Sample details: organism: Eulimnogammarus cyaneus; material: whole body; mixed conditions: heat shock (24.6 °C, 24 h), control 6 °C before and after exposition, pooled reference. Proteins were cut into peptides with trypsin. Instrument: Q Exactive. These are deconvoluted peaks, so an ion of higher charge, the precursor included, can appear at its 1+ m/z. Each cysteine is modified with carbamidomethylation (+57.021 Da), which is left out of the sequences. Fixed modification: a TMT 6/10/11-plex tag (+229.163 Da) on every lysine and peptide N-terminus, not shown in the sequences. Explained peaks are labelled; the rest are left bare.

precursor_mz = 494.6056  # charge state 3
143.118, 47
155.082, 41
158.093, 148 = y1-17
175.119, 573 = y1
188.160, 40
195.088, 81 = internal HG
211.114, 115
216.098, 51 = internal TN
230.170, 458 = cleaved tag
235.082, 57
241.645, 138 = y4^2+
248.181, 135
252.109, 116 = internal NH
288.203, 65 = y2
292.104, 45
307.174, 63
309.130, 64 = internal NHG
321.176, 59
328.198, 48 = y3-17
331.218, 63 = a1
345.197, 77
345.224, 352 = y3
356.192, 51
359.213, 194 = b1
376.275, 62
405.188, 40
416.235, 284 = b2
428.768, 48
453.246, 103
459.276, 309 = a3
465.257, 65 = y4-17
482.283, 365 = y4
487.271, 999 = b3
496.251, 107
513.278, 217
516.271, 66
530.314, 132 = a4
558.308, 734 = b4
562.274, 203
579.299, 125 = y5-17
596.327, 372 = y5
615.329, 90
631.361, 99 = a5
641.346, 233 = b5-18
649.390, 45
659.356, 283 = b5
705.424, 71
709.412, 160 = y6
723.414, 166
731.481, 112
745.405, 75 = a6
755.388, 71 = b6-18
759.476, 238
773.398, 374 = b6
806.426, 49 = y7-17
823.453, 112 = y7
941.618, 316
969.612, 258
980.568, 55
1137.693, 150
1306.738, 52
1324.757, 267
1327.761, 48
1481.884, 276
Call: EGAATNLNHGLR 0.99
Mods: only the fixed ones
Error: +0.0 ppm
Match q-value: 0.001
Neutral mass: 1480.795 Da